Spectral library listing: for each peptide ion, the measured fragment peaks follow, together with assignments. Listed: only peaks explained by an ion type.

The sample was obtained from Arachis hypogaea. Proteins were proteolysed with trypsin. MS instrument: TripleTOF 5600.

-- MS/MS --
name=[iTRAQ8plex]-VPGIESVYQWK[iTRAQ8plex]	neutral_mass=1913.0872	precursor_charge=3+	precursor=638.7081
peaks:
pic 404.28 / 1000 <b1>
pic 451.32 / 311 <y1>
pic 558.35 / 115 <b3>
pic 305.21 / 109 <whole tag>
pic 397.21 / 103 <internal PGIE>
pic 376.29 / 87 <a1>
pic 671.45 / 83 <b4>
pic 887.51 / 58 <b6>
pic 869.49 / 51 <b6-18>
pic 268.16 / 47 <internal PGI>
pic 765.46 / 46 <y3>
pic 484.24 / 32 <internal PGIES>
ID confidence: confident

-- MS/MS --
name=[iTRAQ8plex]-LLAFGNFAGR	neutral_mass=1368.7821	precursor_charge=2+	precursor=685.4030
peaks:
pic 1369.81 / 1000 <parent>
pic 952.52 / 285 <y9>
pic 418.30 / 239 <b1>
pic 839.41 / 78 <y8>
pic 768.39 / 61 <y7>
pic 602.41 / 47 <b3>
pic 1067.63 / 46 <b7>
pic 621.31 / 46 <y6>
pic 531.39 / 38 <b2>
pic 390.30 / 33 <a1>
pic 286.15 / 26 <y3-17>
pic 749.50 / 21 <b4>
pic 303.18 / 17 <y3>
ID confidence: confident

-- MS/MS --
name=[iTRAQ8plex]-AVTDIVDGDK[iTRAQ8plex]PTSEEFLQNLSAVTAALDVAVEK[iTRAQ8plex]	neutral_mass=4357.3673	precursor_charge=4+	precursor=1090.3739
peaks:
pic 451.32 / 1000 <y1>
pic 1622.95 / 756 <b10>
pic 580.37 / 685 <y2>
pic 376.25 / 669 <b1>
pic 750.48 / 581 <y4>
pic 679.44 / 580 <y3>
pic 1018.58 / 434 <b7>
pic 903.57 / 313 <b6>
pic 475.32 / 311 <b2>
pic 691.38 / 280 <b4>
pic 811.95 / 269 <b10(2+)>
pic 849.55 / 254 <y5>
pic 964.57 / 243 <y6>
pic 1083.57 / 241 <b15(2+)>
pic 1148.67 / 217 <y8>
pic 2668.44 / 209 <b19>
pic 562.35 / 209 <y2-18>
pic 1320.79 / 174 <y10>
pic 244.13 / 158 <internal TAA>
pic 1213.64 / 157 <b17(2+)>
ID confidence: confident

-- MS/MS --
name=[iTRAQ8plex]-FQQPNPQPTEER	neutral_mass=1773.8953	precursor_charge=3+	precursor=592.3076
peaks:
pic 452.28 / 1000 <b1>
pic 631.30 / 991 <y5>
pic 856.42 / 653 <y7>
pic 580.34 / 634 <b2>
pic 919.50 / 537 <b5>
pic 304.16 / 335 <y2>
pic 424.28 / 277 <a1>
pic 305.21 / 256 <whole tag>
pic 759.36 / 236 <y6>
pic 1067.51 / 177 <y9>
pic 742.34 / 163 <y6-17>
ID confidence: confident